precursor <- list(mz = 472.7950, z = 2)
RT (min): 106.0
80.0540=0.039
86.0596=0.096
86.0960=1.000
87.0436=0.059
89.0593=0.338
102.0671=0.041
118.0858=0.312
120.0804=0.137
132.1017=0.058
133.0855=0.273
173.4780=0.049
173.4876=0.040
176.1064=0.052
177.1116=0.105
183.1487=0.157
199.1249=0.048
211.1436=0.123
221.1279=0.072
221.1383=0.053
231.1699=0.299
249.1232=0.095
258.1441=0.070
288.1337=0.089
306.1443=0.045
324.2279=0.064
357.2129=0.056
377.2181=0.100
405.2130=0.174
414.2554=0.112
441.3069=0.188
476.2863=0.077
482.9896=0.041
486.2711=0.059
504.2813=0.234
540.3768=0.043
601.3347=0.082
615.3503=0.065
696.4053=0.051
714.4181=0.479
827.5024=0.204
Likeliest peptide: FTGVVPILV
Confidence in the match: high, 99%
Next best: none
Molecular formula: C47H77N9O11
Monoisotopic mass: 943.5743 Da
Error: +1.3 ppm
Share of listed intensity explained: 74%
Backbone bonds with an ion: 7 of 8
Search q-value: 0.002
Source protein: Green fluorescent protein (GFP, P42212)
Protein's organism: Aequorea victoria
Residues the ladder does not order: F1-T2
Peak labels: 86.0960 (imm. L/I), 714.4181 (b7), 118.0858 (y1), 231.1699 (y2), 504.2813 (b5), 827.5024 (b8), 441.3069 (y4), 405.2130 (b4), 183.1487 (internal-PI-CO), 120.0804 (imm. F), 211.1436 (internal-PI), 377.2181 (a4), 249.1232 (b2), 288.1337 (b3-H2O), 601.3347 (b6), 476.2863 (a5), 221.1279 (a2), 258.1441 (internal-TGV), 324.2279 (internal-PIL), 486.2711 (b5-H2O), 357.2129 (internal-TGVV), 696.4053 (b7-H2O), 306.1443 (b3), 540.3768 (y5)

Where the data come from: The specimen is from Homo sapiens. Sample conditions: run type: fraction series; strain: SK-N-MC expressing HLA-A*02:01; material: cells; health: Ewing sarcoma; treatment: interferon gamma; dose: 100 IU/mL; time: 24 h; extract: HLA class I peptides (bb7.2 immunoprecipitation); fraction: 6. The peptides went into the measurement without being digested by a protease. Fragmentation was carried out by HCD, with Orbitrap Fusion as the instrument.